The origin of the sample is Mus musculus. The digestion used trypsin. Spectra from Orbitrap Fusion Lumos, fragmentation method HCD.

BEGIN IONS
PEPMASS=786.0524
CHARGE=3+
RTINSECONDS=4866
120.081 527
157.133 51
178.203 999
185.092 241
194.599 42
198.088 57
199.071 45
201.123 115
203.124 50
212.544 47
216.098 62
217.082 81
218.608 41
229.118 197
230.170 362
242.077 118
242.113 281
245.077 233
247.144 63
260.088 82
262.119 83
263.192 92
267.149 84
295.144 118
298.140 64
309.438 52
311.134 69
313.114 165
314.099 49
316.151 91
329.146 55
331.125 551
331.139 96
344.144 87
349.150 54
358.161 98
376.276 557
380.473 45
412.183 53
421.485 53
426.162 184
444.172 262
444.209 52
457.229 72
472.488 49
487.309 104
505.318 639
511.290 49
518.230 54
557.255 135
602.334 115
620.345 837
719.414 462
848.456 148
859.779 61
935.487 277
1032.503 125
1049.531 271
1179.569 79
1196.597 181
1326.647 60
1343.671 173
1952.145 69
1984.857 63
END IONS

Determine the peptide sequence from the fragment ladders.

The 3+ precursor ion, m/z 786.0524, has neutral mass 2355.135 Da.

y series, read from the C-terminus, starting from water plus a proton (19.018):
y1 376.276: +357.258 = K(+229.16)
y2 505.318: +129.042 = E
y3 620.345: +115.027 = D
y4 719.414: +99.069 = V
y5 848.456: +129.042 = E
y6 935.487: +87.031 = S
y7 1049.531: +114.044 = N
y8 1196.597: +147.066 = F
y9 1343.671: +147.074 = F
Step from the final y ion to the whole peptide (MH+): 1012.47 = residues not identified by this step

The b ions, taken from the N-terminus, build up from a proton (1.007):
b2 185.092: +184.085 = a mass that would fit P + S
b3 242.113: +57.021 = G
b4 329.146: +87.033 = S
b5 444.172: +115.026 = D
b6 557.255: +113.083 = L/I

The complement of y 1343.671 lies 456.22 from b 557.255: residues not identified by this step

Reading, N- to C-terminus: [184.085 Da]GSDL[456.22 Da]FFNSEVDEK(+229.16) (unresolved stretches are given as masses). L stands for leucine or isoleucine, which have the same mass.

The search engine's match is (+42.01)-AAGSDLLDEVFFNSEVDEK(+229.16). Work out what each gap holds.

Gap 184.085 -> (+42.01)-AA (184.085)
Gap 456.22 -> LDEV (456.222)
Calculated mass 2355.132 Da; observed 2355.135 Da.

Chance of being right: 99%
Fragment matches:
- 120.081: Imm-F
- 185.092: b2
- 198.088: internal AGS-H2O
- 199.071: internal SE-H2O
- 201.123: internal DL-CO
- 216.098: internal AGS
- 217.082: internal SE
- 229.118: internal DL
- 230.170: whole tag
- 242.077: internal GSD-H2O
- 242.113: b3
- 245.077: internal DE
- 247.144: internal VF
- 260.088: internal GSD
- 262.119: internal FN
- 267.149: internal FF-CO
- 295.144: internal FF
- 298.140: internal SDL-H2O
- 311.134: b4-H2O
- 313.114: internal NSE-H2O
- 316.151: internal SDL
- 329.146: b4
- 331.125: internal NSE
- 331.139: internal FNS-H2O
- 344.144: internal DEV
- 349.150: internal FNS
- 358.161: internal LDE
- 376.276: y1
- 426.162: b5-H2O
- 444.172: b5
- 457.229: internal DLLD
- 487.309: y2-H2O
- 505.318: y2
- 557.255: b6
- 602.334: y3-H2O
- 620.345: y3
- 719.414: y4
- 848.456: y5
- 935.487: y6
- 1032.503: y7-NH3
- 1049.531: y7
- 1179.569: y8-NH3
- 1196.597: y8
- 1326.647: y9-NH3
- 1343.671: y9